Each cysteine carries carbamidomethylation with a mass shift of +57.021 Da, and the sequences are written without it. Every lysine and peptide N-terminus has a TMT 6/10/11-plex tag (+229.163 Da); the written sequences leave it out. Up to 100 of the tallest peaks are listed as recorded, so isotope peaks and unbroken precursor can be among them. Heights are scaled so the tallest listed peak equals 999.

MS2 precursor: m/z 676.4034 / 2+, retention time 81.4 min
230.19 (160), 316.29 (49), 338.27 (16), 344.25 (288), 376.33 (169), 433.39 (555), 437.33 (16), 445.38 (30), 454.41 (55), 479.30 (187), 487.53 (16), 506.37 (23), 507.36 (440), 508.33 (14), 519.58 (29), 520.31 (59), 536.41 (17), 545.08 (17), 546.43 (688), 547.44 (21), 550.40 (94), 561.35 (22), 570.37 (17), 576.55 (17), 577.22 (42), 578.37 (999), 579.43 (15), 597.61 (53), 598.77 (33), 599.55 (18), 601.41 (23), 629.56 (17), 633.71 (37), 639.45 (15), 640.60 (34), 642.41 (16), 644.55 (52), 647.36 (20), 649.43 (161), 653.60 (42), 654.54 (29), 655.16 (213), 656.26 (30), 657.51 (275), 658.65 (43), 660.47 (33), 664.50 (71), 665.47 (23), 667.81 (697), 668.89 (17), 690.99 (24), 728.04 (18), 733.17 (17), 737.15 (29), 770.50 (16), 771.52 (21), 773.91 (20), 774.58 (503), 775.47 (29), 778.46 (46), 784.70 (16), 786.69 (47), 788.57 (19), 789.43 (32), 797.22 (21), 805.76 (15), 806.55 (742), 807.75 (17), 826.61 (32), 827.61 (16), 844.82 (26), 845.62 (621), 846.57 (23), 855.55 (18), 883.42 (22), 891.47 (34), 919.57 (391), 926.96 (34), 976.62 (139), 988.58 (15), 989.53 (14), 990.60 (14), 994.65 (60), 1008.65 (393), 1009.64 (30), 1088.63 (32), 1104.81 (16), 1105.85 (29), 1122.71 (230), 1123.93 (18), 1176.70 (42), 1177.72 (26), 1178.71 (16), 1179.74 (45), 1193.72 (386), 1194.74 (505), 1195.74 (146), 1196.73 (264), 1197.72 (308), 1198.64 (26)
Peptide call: NYAVELGK
Conf.: very strong, 99%
Mods: only the fixed ones
Calculated monoisotopic mass: 1350.7913 Da
Intensity explained: 66%
Bond coverage: 6 of 7
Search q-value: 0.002
Neutral mass: 1350.792 Da
Specificity: one end was not made by the enzyme
Ions assigned: a1 at 316.29, b1 at 344.25, y1 at 376.33, y2 at 433.39, a2 at 479.30, b2 at 507.36, b2 M+1 at 508.33, y3 at 546.43, y3 M+1 at 547.44, a3 at 550.40, b3-NH3 at 561.35, b3 at 578.37, b3 M+1 at 579.43, a4 at 649.43, y4-H2O at 657.51, y4-H2O M+1 at 658.65, b4-NH3 at 660.47, parent-H2O^2 at 667.81, y5 at 774.58, y5 M+1 at 775.47, a5 at 778.46, b5-NH3 at 789.43, b5 at 806.55, y6 at 845.62, y6 M+1 at 846.57, b6 at 919.57, b7 at 976.62, y7 at 1008.65, y7 M+1 at 1009.64

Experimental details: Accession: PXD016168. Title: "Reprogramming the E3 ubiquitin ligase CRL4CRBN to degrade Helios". Sample organism: Homo sapiens. Experimental condition: run type: fraction series; strain: Jurkat; material: cells; health: T-cell acute lymphoblastic leukemia cell line; time: 4 hours; tmt channels: vehicle (DMSO) x3, ALV1 1 µM, ALV2 1 µM; fraction: 13. The digesting enzyme was trypsin. Recorded with CID fragmentation (instrument: Orbitrap Fusion Lumos). MS2 resolution: low (0.5 m/z tolerance).